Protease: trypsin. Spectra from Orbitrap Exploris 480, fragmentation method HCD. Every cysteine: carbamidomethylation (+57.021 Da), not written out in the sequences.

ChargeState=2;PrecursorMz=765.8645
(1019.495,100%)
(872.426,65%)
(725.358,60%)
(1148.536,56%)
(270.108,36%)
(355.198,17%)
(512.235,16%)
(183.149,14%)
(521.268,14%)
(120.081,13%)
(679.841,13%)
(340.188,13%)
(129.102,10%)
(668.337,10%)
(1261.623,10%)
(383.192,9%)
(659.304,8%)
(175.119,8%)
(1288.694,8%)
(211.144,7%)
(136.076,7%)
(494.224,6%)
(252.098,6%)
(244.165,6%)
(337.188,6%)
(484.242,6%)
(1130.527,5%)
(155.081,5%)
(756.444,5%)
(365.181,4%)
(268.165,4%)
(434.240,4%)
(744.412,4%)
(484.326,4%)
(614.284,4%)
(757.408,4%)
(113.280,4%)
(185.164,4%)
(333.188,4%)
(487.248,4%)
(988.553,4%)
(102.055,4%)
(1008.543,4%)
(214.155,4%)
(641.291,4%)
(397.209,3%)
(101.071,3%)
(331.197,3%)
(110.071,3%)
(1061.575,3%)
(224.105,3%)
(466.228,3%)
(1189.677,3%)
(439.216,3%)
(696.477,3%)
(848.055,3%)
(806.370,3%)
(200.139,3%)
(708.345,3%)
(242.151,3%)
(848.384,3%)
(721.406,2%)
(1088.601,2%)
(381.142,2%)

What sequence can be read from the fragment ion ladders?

Taking the precursor at m/z 765.8645 with its charge of 2+, we get a neutral mass of 1529.714 Da.

y ions read from the C-terminal end; the starting point is water plus a proton (19.018):
y1 175.119: +156.101 = R
y3 333.188: +158.069 = perhaps A + S, or G + T (order unknown)
y4 434.240: +101.052 = T
y5 521.268: +87.028 = S
y6 668.337: +147.069 = F
y7 725.358: +57.021 = G
y8 872.426: +147.068 = F
y9 1019.495: +147.069 = F
y10 1148.536: +129.041 = E
y11 1261.623: +113.087 = L/I
Remaining mass between the last y ion and MH+: 269.10 = an unresolved gap

b series from the N-terminal end, starting value H+ (1.007):
b ion 270.108: +269.101 = an unresolved gap
b ion 383.192: +113.084 = L/I
b ion 512.235: +129.043 = E
b ion 659.304: +147.069 = F
b ion 806.370: +147.066 = F

Combined: <gap 269.101>LEFFGFST<gap 158.069>R. These steps give only the mass of each gap. I and L are not distinguished.

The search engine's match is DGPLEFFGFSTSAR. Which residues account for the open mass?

Gap 269.101 -> DGP (269.101)
Gap 158.069 -> SA (158.069)
The peptide's calculated mass is 1529.715 Da.

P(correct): 99%
Fragment assignments: [(102.055, "imm(E)"), (120.081, "imm(F)"), (155.081, "GP internal"), (175.119, "y1"), (183.149, "PL-CO internal"), (211.144, "PL internal"), (252.098, "b3-H2O"), (268.165, "GPL internal"), (270.108, "b3"), (333.188, "y3"), (340.188, "PLE internal"), (355.198, "a4"), (365.181, "b4-H2O"), (383.192, "b4"), (397.209, "GPLE internal"), (434.240, "y4"), (484.242, "a5"), (494.224, "b5-H2O"), (512.235, "b5"), (521.268, "y5"), (641.291, "b6-H2O"), (659.304, "b6"), (668.337, "y6"), (679.841, "y12^2"), (708.345, "y13^2"), (725.358, "y7"), (806.370, "b7"), (872.426, "y8"), (1019.495, "y9"), (1130.527, "y10-H2O"), (1148.536, "y10"), (1261.623, "y11")]